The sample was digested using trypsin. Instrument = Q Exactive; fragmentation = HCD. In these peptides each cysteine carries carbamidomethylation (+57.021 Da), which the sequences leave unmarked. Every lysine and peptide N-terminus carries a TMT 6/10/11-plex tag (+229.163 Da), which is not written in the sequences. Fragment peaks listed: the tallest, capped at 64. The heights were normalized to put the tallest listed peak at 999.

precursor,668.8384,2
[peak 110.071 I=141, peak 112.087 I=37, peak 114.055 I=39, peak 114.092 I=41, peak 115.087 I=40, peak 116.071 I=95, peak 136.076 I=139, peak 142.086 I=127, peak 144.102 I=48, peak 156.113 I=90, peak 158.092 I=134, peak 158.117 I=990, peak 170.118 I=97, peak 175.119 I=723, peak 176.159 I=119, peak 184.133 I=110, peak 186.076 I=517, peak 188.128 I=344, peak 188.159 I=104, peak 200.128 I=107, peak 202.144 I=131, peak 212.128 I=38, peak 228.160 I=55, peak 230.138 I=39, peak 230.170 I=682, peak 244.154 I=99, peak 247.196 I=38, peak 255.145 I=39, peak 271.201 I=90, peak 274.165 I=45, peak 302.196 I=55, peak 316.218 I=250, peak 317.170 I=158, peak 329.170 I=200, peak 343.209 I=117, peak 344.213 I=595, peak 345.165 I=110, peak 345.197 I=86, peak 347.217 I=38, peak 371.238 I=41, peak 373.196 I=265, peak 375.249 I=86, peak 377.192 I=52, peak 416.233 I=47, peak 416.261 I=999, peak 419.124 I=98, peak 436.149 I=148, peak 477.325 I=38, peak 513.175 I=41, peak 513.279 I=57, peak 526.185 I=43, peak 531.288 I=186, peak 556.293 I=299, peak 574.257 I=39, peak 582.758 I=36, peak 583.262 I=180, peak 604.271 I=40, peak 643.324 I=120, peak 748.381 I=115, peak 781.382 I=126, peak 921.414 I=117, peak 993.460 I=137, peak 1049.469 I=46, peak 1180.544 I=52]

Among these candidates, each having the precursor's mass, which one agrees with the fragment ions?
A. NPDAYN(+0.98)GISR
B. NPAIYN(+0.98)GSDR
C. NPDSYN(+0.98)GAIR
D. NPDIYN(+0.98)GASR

C

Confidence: 0.99
Annotation:
112.087	imm. R-17
136.076	imm. Y
158.092	y1-17
175.119	y1
230.170	cleaved tag
316.218	a1
344.213	b1
416.261	y4
531.288	y5
556.293	b3
643.324	b4
781.382	y7
921.414	b6
993.460	y9
1049.469	b8